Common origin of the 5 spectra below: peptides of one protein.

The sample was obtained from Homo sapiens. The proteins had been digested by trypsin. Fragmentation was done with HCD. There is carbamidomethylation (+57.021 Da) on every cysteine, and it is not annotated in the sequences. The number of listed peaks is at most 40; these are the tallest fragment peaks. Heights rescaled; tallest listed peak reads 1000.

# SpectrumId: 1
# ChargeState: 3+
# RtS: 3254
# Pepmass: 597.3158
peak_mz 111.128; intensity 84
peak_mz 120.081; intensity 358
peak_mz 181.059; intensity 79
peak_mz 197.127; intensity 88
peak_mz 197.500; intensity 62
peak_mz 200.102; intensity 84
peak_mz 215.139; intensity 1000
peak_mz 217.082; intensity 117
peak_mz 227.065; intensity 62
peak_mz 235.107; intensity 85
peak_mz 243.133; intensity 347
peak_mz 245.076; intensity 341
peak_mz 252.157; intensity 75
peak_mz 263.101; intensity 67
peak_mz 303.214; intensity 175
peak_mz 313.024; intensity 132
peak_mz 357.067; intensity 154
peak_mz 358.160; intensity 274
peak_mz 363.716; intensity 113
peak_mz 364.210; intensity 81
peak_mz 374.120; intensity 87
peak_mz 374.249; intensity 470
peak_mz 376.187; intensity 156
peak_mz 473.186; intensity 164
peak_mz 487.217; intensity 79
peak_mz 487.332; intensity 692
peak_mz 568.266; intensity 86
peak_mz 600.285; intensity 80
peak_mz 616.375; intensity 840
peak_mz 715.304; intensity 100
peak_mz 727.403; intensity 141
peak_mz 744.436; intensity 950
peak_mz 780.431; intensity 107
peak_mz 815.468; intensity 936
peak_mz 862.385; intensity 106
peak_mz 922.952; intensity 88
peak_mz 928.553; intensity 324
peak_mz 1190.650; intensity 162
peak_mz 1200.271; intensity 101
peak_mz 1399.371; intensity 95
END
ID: LEDEIDFLAQELARK
Chance of being right: 0.99
Other candidates: none in contention
Fragment annotation: 120.081: Imm-F | 200.102: int AQ | 215.139: a(2) | 217.082: int ED-CO | 227.065: int ED-H2O | 235.107: int DF-CO | 243.133: b(2) | 245.076: int ED | 263.101: int DF | 303.214: y(2) | 358.160: b(3) | 363.716: y(6)-H2O^2 | 364.210: y(6)-NH3^2 | 374.120: int EDE | 374.249: y(3) | 376.187: int IDF | 473.186: int DEID | 487.332: y(4) | 600.285: b(5) | 616.375: y(5) | 715.304: b(6) | 727.403: y(6)-NH3 | 744.436: y(6) | 815.468: y(7) | 862.385: b(7) | 928.553: y(8) | 1190.650: y(10)

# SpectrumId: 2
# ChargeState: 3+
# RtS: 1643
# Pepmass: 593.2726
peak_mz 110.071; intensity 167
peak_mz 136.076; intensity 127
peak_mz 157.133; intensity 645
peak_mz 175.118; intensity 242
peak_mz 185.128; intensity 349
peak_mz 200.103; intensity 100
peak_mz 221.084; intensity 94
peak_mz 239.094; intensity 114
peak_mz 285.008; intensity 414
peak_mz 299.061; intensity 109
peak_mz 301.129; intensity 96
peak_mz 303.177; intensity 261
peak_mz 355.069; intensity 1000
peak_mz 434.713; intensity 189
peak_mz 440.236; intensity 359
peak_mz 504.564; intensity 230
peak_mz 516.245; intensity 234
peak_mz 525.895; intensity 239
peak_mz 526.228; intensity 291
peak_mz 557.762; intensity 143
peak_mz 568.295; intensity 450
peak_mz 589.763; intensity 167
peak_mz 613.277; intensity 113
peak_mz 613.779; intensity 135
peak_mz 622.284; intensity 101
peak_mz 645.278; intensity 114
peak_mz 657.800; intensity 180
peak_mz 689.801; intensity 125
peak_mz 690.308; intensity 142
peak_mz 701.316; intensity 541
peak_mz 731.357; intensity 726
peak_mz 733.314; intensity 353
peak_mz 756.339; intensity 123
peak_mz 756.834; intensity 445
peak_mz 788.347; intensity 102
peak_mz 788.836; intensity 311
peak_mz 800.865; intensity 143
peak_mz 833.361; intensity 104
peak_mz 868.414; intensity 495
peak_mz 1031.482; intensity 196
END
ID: LAQSAEM(ox)YHYQHQR
Chance of being right: 0.99
Other candidates: none in contention
Fragment annotation: 110.071: Imm-H | 136.076: Imm-Y | 157.133: a(2) | 175.118: y(1) | 185.128: b(2) | 200.103: int AQ | 301.129: int YH | 303.177: y(2) | 434.713: y(6)^2 | 440.236: y(3) | 516.245: y(7)^2 | 557.762: y(8)-CH4SO^2 | 568.295: y(4) | 589.763: y(8)^2 | 645.278: y(9)-H2O^2 | 657.800: y(10)-CH4SO^2 | 689.801: y(10)^2 | 690.308: y(10)^2 13C | 701.316: y(11)-CH4SO^2 | 731.357: y(5) | 733.314: y(11)^2 | 788.347: y(12)-H2O^2 | 788.836: y(12)-NH3^2 | 868.414: y(6) | 1031.482: y(7)

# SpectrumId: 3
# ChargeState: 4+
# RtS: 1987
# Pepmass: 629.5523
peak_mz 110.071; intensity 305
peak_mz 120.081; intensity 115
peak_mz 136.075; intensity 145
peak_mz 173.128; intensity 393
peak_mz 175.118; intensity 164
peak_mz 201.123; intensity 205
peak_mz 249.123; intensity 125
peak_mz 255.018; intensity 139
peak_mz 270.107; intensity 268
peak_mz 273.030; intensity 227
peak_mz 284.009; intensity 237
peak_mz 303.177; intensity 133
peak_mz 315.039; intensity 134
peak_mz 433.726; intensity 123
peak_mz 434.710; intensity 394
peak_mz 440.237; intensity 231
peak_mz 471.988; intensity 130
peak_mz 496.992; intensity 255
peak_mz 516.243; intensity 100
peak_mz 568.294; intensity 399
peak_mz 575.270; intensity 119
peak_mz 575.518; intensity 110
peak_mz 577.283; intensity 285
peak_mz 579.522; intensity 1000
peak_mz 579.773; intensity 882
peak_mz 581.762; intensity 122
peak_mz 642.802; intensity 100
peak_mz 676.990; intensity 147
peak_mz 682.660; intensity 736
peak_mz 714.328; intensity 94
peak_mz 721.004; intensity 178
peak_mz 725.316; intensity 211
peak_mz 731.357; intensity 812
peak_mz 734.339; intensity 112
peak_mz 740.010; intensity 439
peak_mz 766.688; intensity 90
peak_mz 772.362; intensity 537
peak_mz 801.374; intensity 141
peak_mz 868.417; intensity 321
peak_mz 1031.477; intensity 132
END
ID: ISPGDQRLAQSAEMYHYQHQR
Chance of being right: 0.99
Other candidates: none in contention
Fragment annotation: 110.071: Imm-H | 136.075: Imm-Y | 173.128: a(2) | 175.118: y(1) | 201.123: b(2) | 270.107: int PGD | 303.177: y(2) | 434.710: y(6)^2 | 440.237: y(3) | 516.243: y(7)^2 | 568.294: y(4) | 579.522: y(19)^4 | 579.773: y(19)^4 13C | 581.762: y(8)^2 | 682.660: y(16)^3 | 714.328: y(5)-NH3 | 721.004: y(17)^3 | 725.316: y(11)^2 | 731.357: y(5) | 740.010: y(18)^3 | 772.362: y(19)^3 | 801.374: y(20)^3 | 868.417: y(6) | 1031.477: y(7)

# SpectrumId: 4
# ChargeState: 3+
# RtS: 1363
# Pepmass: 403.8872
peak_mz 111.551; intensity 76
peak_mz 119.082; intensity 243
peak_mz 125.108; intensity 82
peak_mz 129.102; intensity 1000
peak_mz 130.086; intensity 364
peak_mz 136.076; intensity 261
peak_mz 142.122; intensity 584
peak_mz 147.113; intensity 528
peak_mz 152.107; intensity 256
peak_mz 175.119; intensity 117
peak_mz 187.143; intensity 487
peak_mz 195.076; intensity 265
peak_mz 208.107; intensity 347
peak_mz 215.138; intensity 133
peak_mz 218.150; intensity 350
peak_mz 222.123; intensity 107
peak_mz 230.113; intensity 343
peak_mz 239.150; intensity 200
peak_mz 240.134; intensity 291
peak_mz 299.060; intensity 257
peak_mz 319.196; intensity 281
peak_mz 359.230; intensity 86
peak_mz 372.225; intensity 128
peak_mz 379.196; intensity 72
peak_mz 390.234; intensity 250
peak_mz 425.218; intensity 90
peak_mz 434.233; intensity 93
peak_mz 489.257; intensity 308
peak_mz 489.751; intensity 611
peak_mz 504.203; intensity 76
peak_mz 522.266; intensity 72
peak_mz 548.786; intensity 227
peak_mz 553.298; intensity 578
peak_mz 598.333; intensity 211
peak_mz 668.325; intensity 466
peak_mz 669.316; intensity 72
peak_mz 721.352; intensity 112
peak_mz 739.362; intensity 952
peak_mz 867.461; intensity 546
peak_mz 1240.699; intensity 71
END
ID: LTQKADYATAK
Chance of being right: 0.99
Other candidates: none in contention
Fragment annotation: 129.102: y(1)-H2O | 130.086: y(1)-NH3 | 136.076: Imm-Y | 147.113: y(1) | 187.143: a(2) | 215.138: b(2) | 218.150: y(2) | 230.113: int TQ | 319.196: y(3) | 372.225: y(4)-H2O | 390.234: y(4) | 434.233: y(8)^2 | 489.257: y(9)-H2O^2 | 489.751: y(9)-NH3^2 | 548.786: y(10)^2 | 553.298: y(5) | 668.325: y(6) | 721.352: y(7)-H2O | 739.362: y(7) | 867.461: y(8)

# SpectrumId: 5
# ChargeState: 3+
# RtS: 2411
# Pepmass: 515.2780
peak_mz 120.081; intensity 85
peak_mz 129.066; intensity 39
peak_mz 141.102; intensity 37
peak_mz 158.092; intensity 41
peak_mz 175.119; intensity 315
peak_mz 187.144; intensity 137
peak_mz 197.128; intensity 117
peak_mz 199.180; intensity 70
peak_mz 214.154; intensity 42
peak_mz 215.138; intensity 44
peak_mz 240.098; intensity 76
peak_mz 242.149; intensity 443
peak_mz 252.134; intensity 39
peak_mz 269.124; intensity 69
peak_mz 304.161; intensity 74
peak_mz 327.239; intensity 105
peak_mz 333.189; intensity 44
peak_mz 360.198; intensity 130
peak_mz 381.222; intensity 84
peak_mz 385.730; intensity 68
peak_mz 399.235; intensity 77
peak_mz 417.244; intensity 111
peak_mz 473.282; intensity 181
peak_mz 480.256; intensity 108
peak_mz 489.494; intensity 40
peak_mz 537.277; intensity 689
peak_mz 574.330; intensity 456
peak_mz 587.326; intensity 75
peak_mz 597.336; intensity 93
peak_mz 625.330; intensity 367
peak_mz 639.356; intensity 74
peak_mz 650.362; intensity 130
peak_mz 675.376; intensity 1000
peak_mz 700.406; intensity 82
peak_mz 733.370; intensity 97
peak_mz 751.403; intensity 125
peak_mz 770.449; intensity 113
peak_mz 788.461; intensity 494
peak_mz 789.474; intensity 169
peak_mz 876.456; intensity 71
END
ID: Q(deam)RLPEPATLGFSAR
Chance of being right: 0.99
Other candidates: none in contention
Fragment annotation: 120.081: Imm-F | 158.092: y(1)-NH3 | 175.119: y(1) | 269.124: b(2)-NH3 | 304.161: b(5)-H2O^2 | 333.189: y(3) | 381.222: b(3)-H2O | 399.235: b(3) | 480.256: y(4) | 537.277: y(5) | 597.336: a(5) | 625.330: b(5) | 650.362: y(6) | 751.403: y(7) | 876.456: b(8)-H2O

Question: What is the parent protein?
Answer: Neural proliferation differentiation and control protein 1 (NPDC1, Q9NQX5).

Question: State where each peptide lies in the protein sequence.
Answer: LEDEIDFLAQELARK (95-109), QRLPEPATLGFSAR (123-136), LTQKADYATAK (215-225), ISPGDQRLAQSAEMYHYQHQR (235-255), LAQSAEMYHYQHQR (242-255).

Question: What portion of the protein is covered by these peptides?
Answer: Of 325 residues, they cover 61 (19%).